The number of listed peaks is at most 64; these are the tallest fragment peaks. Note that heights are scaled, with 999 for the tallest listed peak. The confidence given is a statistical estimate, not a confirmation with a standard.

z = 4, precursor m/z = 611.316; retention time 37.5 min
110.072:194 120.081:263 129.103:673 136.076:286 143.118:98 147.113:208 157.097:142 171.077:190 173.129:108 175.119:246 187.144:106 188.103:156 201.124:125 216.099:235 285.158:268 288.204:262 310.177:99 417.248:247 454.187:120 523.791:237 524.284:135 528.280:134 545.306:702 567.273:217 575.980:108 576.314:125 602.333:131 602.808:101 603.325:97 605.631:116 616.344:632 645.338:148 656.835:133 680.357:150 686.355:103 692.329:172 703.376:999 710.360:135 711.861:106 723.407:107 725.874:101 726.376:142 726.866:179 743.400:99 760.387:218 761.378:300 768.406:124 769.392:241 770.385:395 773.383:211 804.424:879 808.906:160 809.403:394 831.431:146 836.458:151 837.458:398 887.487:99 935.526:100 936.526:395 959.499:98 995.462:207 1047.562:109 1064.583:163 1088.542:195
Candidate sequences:
1. [Carbamidomethyl]-VC[Carbamidomethyl]HLLEGEKTIDSVTSAQELR (confidence 75%)
2. VC[Carbamidomethyl]H[Carbamidomethyl]LLEGEKTIDSVTSAQELR (confidence 15%)
From protein: Insulin receptor (INSR, P06213); Location: 338-358; Organism: Homo sapiens; Observed mass: 2441.235 Da
Assignments, assuming the first:
110.072 194 Imm-H
120.081 263 n/a
129.103 673 a1
136.076 286 n/a
143.118 98 n/a
147.113 208 n/a
157.097 142 b1
171.077 190 n/a
173.129 108 int. VT-CO
175.119 246 y1
187.144 106 n/a
188.103 156 n/a
201.124 125 int. VT
216.099 235 n/a
285.158 268 n/a
288.204 262 y2
310.177 99 n/a
417.248 247 y3
454.187 120 b3
523.791 237 n/a
524.284 135 n/a
528.280 134 y4-NH3
545.306 702 y4
567.273 217 b4
575.980 108 n/a
576.314 125 n/a
602.333 131 n/a
602.808 101 n/a
603.325 97 n/a
605.631 116 n/a
616.344 632 y5
645.338 148 n/a
656.835 133 n/a
680.357 150 b5
686.355 103 y6-NH3
692.329 172 n/a
703.376 999 y6
710.360 135 n/a
711.861 106 n/a
723.407 107 n/a
725.874 101 n/a
726.376 142 n/a
726.866 179 b12(2+)
743.400 99 n/a
760.387 218 n/a
761.378 300 b13-H2O(2+)
768.406 124 n/a
769.392 241 n/a
770.385 395 b13(2+)
773.383 211 n/a
804.424 879 y7
808.906 160 y15-NH3(2+)
809.403 394 b6
831.431 146 n/a
836.458 151 n/a
837.458 398 n/a
887.487 99 n/a
935.526 100 n/a
936.526 395 n/a
959.499 98 n/a
995.462 207 b8
1047.562 109 n/a
1064.583 163 n/a
1088.542 195 n/a

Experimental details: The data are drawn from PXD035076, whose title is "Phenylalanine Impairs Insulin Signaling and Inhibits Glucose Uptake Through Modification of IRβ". The analysed material came from Homo sapiens. FLAG-tagged insulin receptor expressed in HepG2 cells, anti-FLAG magnetic bead pulldown, on-bead trypsin digestion; data-dependent LC-MS/MS on Orbitrap Fusion Lumos with HCD, compared against synthetic standard peptides. Digestion enzyme: trypsin. Mass spectrometer Orbitrap Fusion Lumos, fragmentation HCD.